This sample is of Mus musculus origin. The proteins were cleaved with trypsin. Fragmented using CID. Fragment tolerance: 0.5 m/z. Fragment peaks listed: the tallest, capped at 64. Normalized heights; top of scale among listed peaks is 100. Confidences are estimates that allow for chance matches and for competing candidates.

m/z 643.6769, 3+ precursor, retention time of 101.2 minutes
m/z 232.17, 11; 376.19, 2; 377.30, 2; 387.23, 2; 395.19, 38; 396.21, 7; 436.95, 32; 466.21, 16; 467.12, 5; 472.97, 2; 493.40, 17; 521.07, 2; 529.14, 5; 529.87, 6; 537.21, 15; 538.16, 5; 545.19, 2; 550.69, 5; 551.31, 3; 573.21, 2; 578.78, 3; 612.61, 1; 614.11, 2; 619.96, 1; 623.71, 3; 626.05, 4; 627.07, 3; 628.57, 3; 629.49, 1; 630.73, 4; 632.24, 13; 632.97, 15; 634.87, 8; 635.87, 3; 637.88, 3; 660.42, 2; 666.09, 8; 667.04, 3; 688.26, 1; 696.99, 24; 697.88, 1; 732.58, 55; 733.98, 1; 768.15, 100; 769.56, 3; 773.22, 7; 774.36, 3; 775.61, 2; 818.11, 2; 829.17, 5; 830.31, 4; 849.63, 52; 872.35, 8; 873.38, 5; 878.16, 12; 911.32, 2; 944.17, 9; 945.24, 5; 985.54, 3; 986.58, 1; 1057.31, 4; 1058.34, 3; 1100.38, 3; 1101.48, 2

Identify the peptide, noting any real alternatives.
{"(+229.16)-TLSELVLDYEAAYGR": 0.99}

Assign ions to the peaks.
b12^2+ 768.15
b11^2+ 732.58
b13^2+ 849.63
y3 395.19
b6^2+ 436.95
b10^2+ 696.99
b7^2+ 493.40
y4 466.21
y5 537.21
b9^2+ or a4 632.24
b14^2+ 878.16
y2 232.17
y8 944.17
b6 872.35
y6 666.09
y3 iso1 396.21
b5 773.22
b6 iso1 873.38
b8^2+ 550.69
y4 iso1 467.12
y5 iso1 538.16
y7 829.17
y8 iso1 945.24
y9^2+ 529.14
y9 1057.31
y6 iso1 667.04
b5 iso1 774.36
b7 985.54
y9 iso1 1058.34
y10^2+ 578.78
b8 1100.38
b7 iso1 986.58

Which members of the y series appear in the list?
y2, y3, y4, y5, y6, y7, y8, y9 and y10.

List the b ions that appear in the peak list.
b5, b6, b7, b8, b10, b11, b12, b13 and b14.